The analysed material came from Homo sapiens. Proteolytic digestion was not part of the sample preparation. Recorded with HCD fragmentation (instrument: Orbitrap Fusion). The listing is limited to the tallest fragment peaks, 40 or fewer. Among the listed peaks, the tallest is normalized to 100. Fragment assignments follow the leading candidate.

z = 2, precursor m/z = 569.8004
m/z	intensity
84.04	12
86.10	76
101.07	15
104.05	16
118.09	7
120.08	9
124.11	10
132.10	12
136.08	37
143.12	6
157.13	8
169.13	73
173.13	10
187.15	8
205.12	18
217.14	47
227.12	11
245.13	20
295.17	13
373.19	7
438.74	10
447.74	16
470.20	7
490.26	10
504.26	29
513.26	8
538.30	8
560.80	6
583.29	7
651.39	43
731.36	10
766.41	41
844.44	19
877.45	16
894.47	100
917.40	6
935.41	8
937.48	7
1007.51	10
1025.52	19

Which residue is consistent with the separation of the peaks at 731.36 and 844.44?
Measured gap 113.08 versus residue mass 113.08: a match to leucine or isoleucine (L/I).

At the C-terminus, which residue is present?
L/I (leucine or isoleucine).

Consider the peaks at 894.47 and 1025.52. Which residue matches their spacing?
The gap is 131.05, which matches methionine (M), residue mass 131.04.

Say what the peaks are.
894.47 (y7) | 86.10 (Imm-L/I) | 217.14 (a2) | 651.39 (y5) | 766.41 (y6) | 136.08 (Imm-Y) | 504.26 (b8^2) | 245.13 (b2) | 844.44 (b7) | 1025.52 (y8) | 104.05 (Imm-M) | 877.45 (y7-NH3) | 447.74 (y7^2) | 101.07 (Imm-Q) | 295.17 (y2) | 84.04 (Imm-Q-NH3) | 132.10 (y1) | 1007.51 (b8) | 731.36 (b6) | 438.74 (y7-H2O^2) | 513.26 (y8^2) | 373.19 (b3) | 560.80 (prec-H2O^2)

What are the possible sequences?
LMQDSRLYL - 0.99

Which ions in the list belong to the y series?
y1, y2, y5, y6, y7 and y8.

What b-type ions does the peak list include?
b2, b3, b6, b7 and b8.

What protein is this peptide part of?
Cyclin-dependent kinase 1 (CDK1, P06493), residues 70 to 78.

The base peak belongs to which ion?
The ion at m/z 894.47 is y7, corresponding to the last 7 residues (QDSRLYL), charge 1+.